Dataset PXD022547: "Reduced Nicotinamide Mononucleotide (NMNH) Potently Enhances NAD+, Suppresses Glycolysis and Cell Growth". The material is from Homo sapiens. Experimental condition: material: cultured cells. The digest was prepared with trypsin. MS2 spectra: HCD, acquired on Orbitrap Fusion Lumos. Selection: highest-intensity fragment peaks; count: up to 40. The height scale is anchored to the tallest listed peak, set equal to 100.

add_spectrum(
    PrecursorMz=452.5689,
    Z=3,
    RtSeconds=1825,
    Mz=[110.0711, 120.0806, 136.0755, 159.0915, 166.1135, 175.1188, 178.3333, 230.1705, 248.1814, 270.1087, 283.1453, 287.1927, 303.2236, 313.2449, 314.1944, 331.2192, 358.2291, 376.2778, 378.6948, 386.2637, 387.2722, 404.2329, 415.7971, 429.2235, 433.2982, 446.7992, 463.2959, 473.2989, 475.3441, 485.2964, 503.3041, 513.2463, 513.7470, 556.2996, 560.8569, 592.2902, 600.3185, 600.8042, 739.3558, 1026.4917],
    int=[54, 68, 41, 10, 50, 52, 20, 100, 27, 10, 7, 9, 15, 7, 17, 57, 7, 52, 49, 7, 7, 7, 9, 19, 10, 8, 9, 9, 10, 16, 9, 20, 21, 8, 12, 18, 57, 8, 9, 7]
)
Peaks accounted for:
  175.1188 y1 +R
  166.1135 y2^2 +R
  378.6948 y5^2 +FYD
  513.2463 y8^2 +PGD
  331.2192 b1 +[TMT6plex]-T
  485.2964 b3 +PG
  600.3185 b4 +D
  314.1944 y2-17
  429.2235 y3-17
  592.2902 y4-17
  739.3558 y5-17
  303.2236 a1
  270.1087 internal-PGD
  120.0806 F immonium
  136.0755 Y immonium
  230.1705 cleaved tag
  513.7470 y8^2+i
Peptide matches:
1) [TMT6plex]-TPGDFYDRR (confidence 99%)
Precursor error: +1.2 ppm | Intensity explained: 66% | Backbone bonds with an ion: 5 of 8 | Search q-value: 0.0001 | Observed mass: 1354.685 Da